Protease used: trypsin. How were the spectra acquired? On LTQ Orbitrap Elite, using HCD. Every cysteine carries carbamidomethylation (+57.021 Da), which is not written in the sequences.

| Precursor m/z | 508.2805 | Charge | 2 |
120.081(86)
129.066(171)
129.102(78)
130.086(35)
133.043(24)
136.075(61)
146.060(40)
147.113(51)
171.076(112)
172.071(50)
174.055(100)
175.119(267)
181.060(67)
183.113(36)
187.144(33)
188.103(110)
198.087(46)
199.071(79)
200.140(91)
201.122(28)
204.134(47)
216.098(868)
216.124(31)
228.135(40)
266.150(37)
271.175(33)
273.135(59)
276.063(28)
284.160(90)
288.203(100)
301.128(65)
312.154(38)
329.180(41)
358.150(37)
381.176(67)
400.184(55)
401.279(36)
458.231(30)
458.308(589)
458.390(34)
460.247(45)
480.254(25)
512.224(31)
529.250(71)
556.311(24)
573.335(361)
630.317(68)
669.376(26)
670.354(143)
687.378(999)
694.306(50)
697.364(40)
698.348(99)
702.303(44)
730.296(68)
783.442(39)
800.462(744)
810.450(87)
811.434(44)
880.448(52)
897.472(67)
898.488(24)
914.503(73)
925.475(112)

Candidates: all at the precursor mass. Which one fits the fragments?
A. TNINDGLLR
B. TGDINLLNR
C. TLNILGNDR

Answer A: TNINDGLLR.

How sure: very strong, 99%
Fragment ions: 175.119 y1, 188.103 a2, 198.087 b2-H2O, 199.071 b2-NH3, 200.140 int NI-CO, 216.098 b2, 228.135 int NI, 271.175 y2-NH3, 288.203 y2, 312.154 b3-NH3, 329.180 b3, 400.184 int INDG, 458.308 y4, 556.311 y5-NH3, 573.335 y5, 670.354 y6-NH3, 687.378 y6, 783.442 y7-NH3, 800.462 y7, 897.472 y8-NH3, 914.503 y8